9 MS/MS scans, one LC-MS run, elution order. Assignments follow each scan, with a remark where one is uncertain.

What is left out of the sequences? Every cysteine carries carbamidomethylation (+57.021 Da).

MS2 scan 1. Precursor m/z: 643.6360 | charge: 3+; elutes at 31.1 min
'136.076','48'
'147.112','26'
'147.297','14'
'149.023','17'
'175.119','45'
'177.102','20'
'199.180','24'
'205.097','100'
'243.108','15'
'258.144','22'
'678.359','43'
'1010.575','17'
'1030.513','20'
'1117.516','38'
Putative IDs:
  FGANYATSSGGTHGAEFVR (confidence 90%)
PTMs: none | Monoisotopic mass: 1927.8813 Da | Precursor error: +2.5 ppm | Intensity explained: 65% | Neutral mass: 1927.886 Da
Ions assigned: y1 +R 175.119 | y6 678.359 | y10 1030.513 | b2 +FG 205.097 | a2 177.102 | int(GAN) 243.108 | imm. Y 136.076

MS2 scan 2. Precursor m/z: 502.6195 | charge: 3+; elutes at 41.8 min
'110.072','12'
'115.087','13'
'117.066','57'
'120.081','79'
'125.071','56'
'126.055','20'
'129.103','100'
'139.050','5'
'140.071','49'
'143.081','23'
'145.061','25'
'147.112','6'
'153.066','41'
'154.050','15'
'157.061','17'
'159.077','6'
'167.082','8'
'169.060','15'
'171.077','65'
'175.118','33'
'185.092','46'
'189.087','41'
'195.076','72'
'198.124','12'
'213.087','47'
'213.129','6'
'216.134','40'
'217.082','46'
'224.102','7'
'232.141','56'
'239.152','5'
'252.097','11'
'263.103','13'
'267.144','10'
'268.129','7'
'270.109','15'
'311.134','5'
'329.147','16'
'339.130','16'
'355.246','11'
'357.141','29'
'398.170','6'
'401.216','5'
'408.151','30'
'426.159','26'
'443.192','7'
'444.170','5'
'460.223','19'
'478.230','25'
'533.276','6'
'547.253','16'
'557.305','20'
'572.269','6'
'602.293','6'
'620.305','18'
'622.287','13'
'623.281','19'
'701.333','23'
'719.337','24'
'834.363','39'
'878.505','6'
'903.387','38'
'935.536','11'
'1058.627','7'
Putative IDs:
  SEVVRPPLAPLDGR (confidence 90%)
PTMs: none | Monoisotopic mass: 1504.8362 Da | Precursor error: +0.3 ppm | Intensity explained: 14% | Neutral mass: 1504.837 Da
Ions assigned: y1 +R 175.118 | y2 +G 232.141 | y5 +PLD 557.305 | y9 935.536 | b2 +SE 217.082 | b8 878.505 | a2 189.087

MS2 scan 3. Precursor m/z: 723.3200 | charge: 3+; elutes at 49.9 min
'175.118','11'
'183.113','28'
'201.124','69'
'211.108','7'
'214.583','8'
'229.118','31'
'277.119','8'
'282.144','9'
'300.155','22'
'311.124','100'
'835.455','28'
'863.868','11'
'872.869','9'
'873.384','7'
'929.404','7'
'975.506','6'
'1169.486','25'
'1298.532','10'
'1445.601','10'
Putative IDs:
  EVAFESGVRHDADTDDLYE (confidence 90%)
PTMs: none | Monoisotopic mass: 2166.9342 Da | Precursor error: +1.8 ppm | Intensity explained: 69% | Neutral mass: 2166.938 Da
Ions assigned: y2 +YE 311.124 | b2 +EV 229.118 | b3 +A 300.155 | b9 975.506 | b16^2+ 872.869 | b17^2+ +L 929.404 | b2-18 211.108 | b3-18 282.144 | b16-18^2+ 863.868 | a2 201.124 | int(FE) 277.119

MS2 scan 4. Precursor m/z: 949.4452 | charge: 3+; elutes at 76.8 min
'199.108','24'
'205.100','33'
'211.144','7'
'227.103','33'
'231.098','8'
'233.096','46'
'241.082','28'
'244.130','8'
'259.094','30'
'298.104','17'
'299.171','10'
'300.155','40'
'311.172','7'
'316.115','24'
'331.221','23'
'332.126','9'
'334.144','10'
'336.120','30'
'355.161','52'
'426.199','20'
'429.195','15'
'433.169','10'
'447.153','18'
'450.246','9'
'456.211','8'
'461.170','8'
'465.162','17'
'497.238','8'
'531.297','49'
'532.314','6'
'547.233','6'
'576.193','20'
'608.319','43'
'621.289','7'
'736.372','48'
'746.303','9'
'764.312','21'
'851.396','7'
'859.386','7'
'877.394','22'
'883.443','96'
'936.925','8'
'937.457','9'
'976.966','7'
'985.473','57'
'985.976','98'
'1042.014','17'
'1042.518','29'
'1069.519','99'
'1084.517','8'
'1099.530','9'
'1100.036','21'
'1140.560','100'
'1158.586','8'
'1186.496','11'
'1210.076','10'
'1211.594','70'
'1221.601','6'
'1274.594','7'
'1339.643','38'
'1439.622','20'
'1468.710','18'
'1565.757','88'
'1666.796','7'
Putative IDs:
  GIEEGYDLPPEAENNVWSLSDAERR (confidence 90%)
PTMs: none | Monoisotopic mass: 2845.3155 Da | Precursor error: -0.6 ppm | Intensity explained: 26% | Neutral mass: 2845.314 Da
Ions assigned: y2 +RR 331.221 | y4 +AE 531.297 | y17^2+ 985.473 | y18^2+ +L 1042.014 | y19^2+ +D 1099.530 | b3 +GIE 300.155 | b4 +E 429.195 | b7 +GYD 764.312 | b8 +L 877.394 | y17-17^2+ 976.966 | b7-18 746.303 | b8-18 859.386 | y17^2+ 13C 985.976 | y18^2+ 13C 1042.518 | y19^2+ 13C 1100.036

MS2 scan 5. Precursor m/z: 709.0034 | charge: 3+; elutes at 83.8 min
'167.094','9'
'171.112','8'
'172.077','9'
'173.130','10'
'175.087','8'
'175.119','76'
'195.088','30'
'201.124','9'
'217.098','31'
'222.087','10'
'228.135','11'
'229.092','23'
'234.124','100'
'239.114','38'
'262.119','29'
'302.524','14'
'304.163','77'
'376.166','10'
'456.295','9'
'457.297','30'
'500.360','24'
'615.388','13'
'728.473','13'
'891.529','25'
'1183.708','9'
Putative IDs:
  NFNNAYDEEHYLDLLVR (confidence 90%)
PTMs: none | Monoisotopic mass: 2123.9912 Da | Precursor error: -1.3 ppm | Intensity explained: 46% | Neutral mass: 2123.988 Da
Ions assigned: y1 +R 175.119 | y4 +LLV 500.360 | y5 +D 615.388 | y6 +L 728.473 | y7 +Y 891.529 | b2 +NF 262.119 | b3 +N 376.166 | a2 234.124

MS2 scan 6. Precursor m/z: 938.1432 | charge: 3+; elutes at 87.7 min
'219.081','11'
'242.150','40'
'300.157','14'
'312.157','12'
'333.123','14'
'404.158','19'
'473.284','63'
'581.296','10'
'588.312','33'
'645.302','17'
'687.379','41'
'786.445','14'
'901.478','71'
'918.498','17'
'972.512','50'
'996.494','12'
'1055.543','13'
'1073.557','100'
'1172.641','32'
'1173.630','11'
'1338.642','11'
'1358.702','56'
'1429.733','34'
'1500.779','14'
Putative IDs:
  AVAM[Oxidation]GQAPDVVKEAAGEVTADVVDGGLAR (confidence 90%)
PTMs: oxidation on M4 | Monoisotopic mass: 2811.4073 Da | Precursor error: +0.2 ppm | Intensity explained: 89% | Neutral mass: 2811.408 Da
Ions assigned: y5 473.284 | y6 +D 588.312 | y7 +V 687.379 | y8 +V 786.445 | y9 +D 901.478 | y10 +A 972.512 | y11 +T 1073.557 | y12 +V 1172.641 | y14 +GE 1358.702 | y15 +A 1429.733 | y16 +A 1500.779 | b3 +AVA 242.150 | b7 645.302 | y11-18 1055.543 | int(AM[Oxidation]) 219.081 | int(PDV) 312.157 | int(M[Oxidation]GQ) 333.123 | int(AM[Oxidation]GQ) 404.158

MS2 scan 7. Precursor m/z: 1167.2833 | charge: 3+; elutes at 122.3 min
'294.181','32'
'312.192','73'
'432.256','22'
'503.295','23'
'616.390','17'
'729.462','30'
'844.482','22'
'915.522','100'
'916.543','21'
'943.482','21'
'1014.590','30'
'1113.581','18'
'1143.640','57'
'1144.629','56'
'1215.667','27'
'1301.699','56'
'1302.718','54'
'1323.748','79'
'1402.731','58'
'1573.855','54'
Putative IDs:
  ITPLTAENGEFVLRDDGVGLTSAEVADLLATVGR (confidence 90%)
PTMs: none | Monoisotopic mass: 3498.8206 Da | Precursor error: +2.1 ppm | Intensity explained: 61% | Neutral mass: 3498.828 Da
Ions assigned: y4 432.256 | y5 +A 503.295 | y6 +L 616.390 | y7 +L 729.462 | y8 +D 844.482 | y9 +A 915.522 | y10 +V 1014.590 | y11 +E 1143.640 | y13 +SA 1301.699 | y14 +T 1402.731 | b3 +ITP 312.192 | b3-18 294.181

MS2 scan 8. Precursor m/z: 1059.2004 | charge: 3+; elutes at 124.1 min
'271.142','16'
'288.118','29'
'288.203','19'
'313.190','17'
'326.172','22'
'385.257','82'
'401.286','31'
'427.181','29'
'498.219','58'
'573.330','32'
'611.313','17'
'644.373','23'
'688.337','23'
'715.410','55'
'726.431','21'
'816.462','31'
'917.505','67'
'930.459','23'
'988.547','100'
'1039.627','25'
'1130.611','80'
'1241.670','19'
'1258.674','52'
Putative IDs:
  LEPLDQAYATTEDAQASLQAAATTAAGDLIR (confidence 90%)
PTMs: none | Monoisotopic mass: 3174.5681 Da | Precursor error: +3.6 ppm | Intensity explained: 63% | Neutral mass: 3174.579 Da
Ions assigned: y2 +IR 288.203 | y3 +L 401.286 | y5 +GD 573.330 | y6 +A 644.373 | y7 +A 715.410 | y8 +T 816.462 | y9 +T 917.505 | y10 +A 988.547 | y12 +AA 1130.611 | y13 +Q 1258.674 | b8 930.459 | int(AQA) 271.142 | int(PLD) 326.172

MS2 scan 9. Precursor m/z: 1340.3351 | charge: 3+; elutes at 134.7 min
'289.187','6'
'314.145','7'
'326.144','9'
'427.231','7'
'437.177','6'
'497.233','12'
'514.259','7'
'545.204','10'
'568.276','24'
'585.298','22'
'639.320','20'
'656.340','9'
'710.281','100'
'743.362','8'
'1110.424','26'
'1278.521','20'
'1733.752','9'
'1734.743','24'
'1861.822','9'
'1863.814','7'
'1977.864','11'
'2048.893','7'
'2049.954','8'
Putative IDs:
  SALQNAASIAALFLTTEAVVADKPEKTPAPMGDPSGGMDF (confidence 60%)
Neutral mass: 4017.983 Da
Ions assigned: y7 710.281 | y11 1110.424 | y13 +PA 1278.521 | y17 1733.752 | y18 +K 1861.822 | b5 514.259 | b6 +A 585.298 | b7 +A 656.340 | b8 +S 743.362 | b5-17 497.233 | b6-17 568.276 | b7-17 639.320 | int(QNA) 314.145 | int(ALQN) 427.231 | int(PSGGMD) 545.204

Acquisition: Sampled organism(s): Microbacterium sp. Experimental condition: strain: HG3. Digested with trypsin. Run on Q Exactive HF.